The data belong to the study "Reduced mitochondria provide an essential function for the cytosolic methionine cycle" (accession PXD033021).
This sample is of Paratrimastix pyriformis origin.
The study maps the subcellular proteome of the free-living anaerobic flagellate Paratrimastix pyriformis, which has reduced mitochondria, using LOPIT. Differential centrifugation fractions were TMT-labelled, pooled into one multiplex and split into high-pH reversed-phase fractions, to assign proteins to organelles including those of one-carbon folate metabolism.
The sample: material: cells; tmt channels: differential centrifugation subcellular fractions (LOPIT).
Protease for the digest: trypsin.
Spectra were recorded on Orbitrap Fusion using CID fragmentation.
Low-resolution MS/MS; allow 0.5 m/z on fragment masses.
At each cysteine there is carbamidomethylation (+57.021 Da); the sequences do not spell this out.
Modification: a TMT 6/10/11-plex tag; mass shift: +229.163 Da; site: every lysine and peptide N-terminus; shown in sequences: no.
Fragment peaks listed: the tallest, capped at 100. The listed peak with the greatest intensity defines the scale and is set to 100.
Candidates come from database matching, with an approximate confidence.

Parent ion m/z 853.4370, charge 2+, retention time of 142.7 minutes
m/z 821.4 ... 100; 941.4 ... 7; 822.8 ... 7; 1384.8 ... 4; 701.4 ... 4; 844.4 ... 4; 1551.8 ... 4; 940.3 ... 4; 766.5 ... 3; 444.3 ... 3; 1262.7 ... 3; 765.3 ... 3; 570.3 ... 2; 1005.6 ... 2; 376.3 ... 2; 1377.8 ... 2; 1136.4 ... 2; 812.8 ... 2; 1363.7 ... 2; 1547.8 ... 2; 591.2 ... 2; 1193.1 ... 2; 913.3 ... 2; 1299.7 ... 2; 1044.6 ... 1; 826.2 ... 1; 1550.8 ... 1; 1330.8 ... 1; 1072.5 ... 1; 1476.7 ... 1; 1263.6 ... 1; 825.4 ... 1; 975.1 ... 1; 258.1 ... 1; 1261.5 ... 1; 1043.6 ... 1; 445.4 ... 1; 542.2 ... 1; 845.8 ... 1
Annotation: 570.3: b3, 701.4: b4, 844.4: precursor-H2O++, 1005.6: y7, 1136.4: y8, 1384.8: b9
Matches:
  LNIMPFFYEM[Oxidation]R (prob. 0.90)
Modifications: oxidation on M10; Molecular formula: C77[13C]4H121N16[15N]O19S2; Intensity explained: 10%; Cleavages seen: 3 of 10; Source protein: 60S acidic ribosomal protein P0 (PAPYR_723, A0ABQ8UW67); Observed mass: 1704.859 Da; Order not fixed by the main ion series: L1-I3, P5-E9, M10-R11